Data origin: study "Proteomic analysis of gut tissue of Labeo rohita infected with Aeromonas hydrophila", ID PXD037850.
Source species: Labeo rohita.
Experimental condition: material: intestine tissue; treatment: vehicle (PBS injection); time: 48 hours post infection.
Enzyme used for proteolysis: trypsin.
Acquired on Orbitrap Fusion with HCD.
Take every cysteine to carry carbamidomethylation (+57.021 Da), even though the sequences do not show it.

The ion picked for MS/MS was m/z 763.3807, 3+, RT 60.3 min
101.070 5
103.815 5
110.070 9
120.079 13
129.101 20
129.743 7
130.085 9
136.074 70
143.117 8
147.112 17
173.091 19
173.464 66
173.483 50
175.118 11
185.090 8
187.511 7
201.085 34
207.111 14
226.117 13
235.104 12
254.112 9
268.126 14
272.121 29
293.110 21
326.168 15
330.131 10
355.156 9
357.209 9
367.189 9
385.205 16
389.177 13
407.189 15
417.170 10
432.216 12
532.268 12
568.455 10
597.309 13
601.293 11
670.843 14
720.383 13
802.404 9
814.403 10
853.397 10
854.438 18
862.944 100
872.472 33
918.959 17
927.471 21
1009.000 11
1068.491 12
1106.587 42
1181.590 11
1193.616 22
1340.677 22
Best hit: EAAYEPSTVFSPHPNSLQSVK (prob. 99%)
Modifications: none | Monoisotopic mass: 2287.1121 Da | Mass error: +3.6 ppm | Explained intensity: 65% | Cleavages seen: 10 of 20 | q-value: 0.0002 | From protein: Synaptopodin-2-like protein (ROHU_029666, A0A498LVX5) | Protein positions: 497-517 | Neutral mass: 2287.120 Da | Residues the ladder does not order: E1-A2, P6-T8, P12-H13, P14-V20
Peak labels: 862.944 y(16)^2+, 136.074 imm(Y), 1106.587 y(10), 201.085 b(2), 872.472 y(8), 272.121 b(3), 1193.616 y(11), 1340.677 y(12), 293.110 int(YE), 927.471 y(17)^2+, 129.101 y(1)-18, 173.091 a(2), 854.438 y(16)-17^2+, 147.112 y(1), 918.959 y(17)-17^2+, 385.205 int(PSTV), 207.111 int(AY-28), 670.843 y(12)^2+, 720.383 y(13)^2+, 120.079 imm(F), 597.309 y(11)^2+, 235.104 int(AY), 532.268 int(PSTVF), 1009.000 y(18)^2+, 417.170 b(4)-18, 130.085 y(1)-17, 254.112 b(3)-18, 110.070 imm(H), 185.090 int(PS), 101.070 imm(Q)